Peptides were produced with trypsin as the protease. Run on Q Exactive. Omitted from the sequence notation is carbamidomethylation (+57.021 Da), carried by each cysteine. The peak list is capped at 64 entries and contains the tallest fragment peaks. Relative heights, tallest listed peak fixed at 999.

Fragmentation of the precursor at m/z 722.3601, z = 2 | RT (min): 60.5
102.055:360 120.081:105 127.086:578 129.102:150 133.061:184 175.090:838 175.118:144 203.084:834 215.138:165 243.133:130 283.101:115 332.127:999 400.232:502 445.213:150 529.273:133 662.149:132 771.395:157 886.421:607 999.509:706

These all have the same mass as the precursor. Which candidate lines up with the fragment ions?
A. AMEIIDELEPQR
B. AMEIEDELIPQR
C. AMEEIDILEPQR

Which one? A, AMEIIDELEPQR. Looking at matched b and y ions, we get 9 for A, 6 for B and 5 for C.

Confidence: very high, 99%
Peak labels:
* 175.118 = y1 +R
* 400.232 = y3 +PQ
* 529.273 = y4 +E
* 771.395 = y6 +EL
* 886.421 = y7 +D
* 999.509 = y8 +I
* 203.084 = b2 +AM
* 332.127 = b3 +E
* 445.213 = b4 +I
* 175.090 = a2
* 215.138 = internal EI-CO
* 243.133 = internal EI
* 102.055 = Imm-E